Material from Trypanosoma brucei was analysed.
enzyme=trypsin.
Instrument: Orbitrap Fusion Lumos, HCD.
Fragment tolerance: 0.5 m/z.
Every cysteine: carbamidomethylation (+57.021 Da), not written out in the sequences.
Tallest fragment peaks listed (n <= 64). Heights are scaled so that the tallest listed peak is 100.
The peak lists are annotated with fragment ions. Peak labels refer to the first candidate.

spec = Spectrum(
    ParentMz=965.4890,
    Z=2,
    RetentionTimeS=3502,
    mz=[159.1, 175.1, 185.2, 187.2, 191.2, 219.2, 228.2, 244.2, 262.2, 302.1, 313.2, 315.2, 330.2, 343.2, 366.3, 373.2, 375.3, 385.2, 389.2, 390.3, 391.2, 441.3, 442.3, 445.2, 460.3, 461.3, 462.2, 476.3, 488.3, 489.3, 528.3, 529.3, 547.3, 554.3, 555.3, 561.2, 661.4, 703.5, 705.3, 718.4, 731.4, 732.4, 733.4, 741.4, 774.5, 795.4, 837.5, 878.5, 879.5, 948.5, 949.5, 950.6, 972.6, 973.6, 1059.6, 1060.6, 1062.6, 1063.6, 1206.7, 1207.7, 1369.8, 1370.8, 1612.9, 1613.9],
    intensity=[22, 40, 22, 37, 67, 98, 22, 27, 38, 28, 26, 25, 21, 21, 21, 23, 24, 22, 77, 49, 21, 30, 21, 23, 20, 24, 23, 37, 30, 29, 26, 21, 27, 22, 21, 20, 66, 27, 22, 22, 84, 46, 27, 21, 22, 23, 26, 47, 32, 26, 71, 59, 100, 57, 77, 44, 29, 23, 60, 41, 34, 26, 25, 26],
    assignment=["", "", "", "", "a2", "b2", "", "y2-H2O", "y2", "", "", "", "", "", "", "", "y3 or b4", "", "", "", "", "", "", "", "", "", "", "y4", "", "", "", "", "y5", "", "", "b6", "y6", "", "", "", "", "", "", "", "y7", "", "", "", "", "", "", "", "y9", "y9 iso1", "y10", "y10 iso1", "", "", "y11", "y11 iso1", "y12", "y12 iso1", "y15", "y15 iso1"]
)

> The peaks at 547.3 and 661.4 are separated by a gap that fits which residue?
Delta = 114.1; match: asparagine (N) (residue mass 114.0).

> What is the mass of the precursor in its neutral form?
The m/z less the proton mass (1.00728), all multiplied by 2, is 1928.963 Da.

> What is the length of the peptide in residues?
Residues: 18.

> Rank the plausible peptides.
AFVGGEYFSPTINATLDK
Estimated probability: 99%

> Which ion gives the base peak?
m/z 972.6: y9, the last 9 residues (PTINATLDK), charge 1+.

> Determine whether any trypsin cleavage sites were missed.
None were missed.

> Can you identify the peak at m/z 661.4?
It is y6 at m/z 661.4: the last 6 residues (NATLDK), charge 1+.